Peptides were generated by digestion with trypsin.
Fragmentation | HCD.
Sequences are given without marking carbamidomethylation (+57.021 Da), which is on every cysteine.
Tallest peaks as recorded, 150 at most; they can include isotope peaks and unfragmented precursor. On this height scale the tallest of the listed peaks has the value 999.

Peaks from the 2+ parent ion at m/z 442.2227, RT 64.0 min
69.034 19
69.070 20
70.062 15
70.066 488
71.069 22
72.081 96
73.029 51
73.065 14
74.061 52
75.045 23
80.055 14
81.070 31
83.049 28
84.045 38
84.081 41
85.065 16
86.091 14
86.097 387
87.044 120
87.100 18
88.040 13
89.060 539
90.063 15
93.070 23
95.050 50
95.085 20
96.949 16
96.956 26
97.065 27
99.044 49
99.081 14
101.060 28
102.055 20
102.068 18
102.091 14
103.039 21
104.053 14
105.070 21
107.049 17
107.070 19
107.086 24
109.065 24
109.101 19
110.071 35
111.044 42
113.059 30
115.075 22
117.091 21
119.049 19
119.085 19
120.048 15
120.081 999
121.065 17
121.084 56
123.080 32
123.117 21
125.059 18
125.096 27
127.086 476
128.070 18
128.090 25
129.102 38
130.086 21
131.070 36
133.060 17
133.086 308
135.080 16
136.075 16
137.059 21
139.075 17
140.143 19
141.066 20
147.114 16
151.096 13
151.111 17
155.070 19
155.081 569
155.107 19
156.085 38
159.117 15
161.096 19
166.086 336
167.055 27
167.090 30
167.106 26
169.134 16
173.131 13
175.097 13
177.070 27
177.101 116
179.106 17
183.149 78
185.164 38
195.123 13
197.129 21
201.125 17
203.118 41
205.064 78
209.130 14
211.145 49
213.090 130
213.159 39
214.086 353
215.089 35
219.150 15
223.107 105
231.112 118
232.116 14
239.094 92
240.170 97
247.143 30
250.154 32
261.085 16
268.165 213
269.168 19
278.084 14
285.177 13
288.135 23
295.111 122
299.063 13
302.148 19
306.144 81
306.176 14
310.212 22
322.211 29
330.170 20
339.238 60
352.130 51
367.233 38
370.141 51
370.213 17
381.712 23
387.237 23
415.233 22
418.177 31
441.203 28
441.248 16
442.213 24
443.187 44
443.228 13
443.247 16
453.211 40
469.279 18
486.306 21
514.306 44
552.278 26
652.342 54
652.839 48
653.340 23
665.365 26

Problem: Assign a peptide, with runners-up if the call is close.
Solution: GPLVFM(ox)GF [high]

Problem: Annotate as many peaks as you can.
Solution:
  70.066 immonium P
  71.069 immonium P 13C
  72.081 immonium V
  86.097 immonium L/I
  87.100 immonium L/I 13C
  104.053 immonium M
  120.081 immonium F
  121.084 immonium F 13C
  127.086 a2
  128.090 a2 13C
  155.081 b2
  156.085 b2 13C
  166.086 y1
  167.090 y1 13C
  177.070 int(M(ox)G-CO)
  183.149 int(PL-CO)
  185.164 int(LV-CO)
  205.064 int(M(ox)G)
  211.145 int(PL)
  213.159 int(LV)
  219.150 int(VF-CO)
  223.107 y2
  240.170 a3
  247.143 int(VF)
  250.154 b3-H2O
  268.165 b3
  269.168 b3 13C
  295.111 int(FM(ox))
  306.144 y3-CH4SO
  310.212 int(PLV)
  339.238 a4
  352.130 y3-H2O
  367.233 b4
  370.141 y3
  453.211 y4-CH4SO
  486.306 a5
  514.306 b5
  552.278 y5-CH4SO
  665.365 y6-CH4SO

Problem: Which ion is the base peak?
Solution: The ion immonium F accounts for m/z 120.081: the immonium ion of phenylalanine.

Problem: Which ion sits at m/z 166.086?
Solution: At m/z 166.086: y1, corresponding to the last residue (F), charge 1+.